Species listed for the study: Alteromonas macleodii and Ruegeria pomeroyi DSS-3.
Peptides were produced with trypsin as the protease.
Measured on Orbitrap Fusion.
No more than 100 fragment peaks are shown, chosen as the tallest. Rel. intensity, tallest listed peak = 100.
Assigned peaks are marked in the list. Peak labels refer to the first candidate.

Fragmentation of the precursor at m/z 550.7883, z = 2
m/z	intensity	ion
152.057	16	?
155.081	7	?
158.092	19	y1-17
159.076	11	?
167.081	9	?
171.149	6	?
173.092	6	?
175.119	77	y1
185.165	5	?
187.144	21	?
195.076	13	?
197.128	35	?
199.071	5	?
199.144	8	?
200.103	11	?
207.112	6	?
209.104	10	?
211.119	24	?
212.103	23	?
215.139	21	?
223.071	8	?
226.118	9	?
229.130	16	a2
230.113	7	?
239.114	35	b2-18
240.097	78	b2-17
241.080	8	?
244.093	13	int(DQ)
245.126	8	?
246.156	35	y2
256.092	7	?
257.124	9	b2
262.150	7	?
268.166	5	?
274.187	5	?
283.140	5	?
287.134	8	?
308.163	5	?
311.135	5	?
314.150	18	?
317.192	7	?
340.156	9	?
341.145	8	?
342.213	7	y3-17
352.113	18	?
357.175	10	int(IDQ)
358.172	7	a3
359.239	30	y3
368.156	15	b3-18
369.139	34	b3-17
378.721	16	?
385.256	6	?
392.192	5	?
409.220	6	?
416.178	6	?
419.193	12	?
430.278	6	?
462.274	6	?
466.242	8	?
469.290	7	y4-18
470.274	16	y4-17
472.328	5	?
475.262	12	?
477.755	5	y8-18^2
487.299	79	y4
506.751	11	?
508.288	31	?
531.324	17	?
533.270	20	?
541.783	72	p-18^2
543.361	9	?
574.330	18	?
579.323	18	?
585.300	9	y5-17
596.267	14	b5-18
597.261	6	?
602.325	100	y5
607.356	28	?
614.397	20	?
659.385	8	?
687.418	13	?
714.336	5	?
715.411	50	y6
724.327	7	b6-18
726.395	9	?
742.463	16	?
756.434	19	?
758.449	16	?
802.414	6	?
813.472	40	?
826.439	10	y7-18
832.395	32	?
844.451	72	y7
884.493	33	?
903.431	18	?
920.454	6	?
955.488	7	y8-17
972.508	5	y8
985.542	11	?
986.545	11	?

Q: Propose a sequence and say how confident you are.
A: QQEIDQLAR, probability 99%
Probably co-isolated: ITAGPQTLAAR, charge 2, m/z 549.82; its peaks: 215.139 -> b2, 317.192 -> y3, 430.278 -> y4, 531.324 -> y5, 659.385 -> y6, 756.434 -> y7, 884.493 -> y9, 985.542 -> y10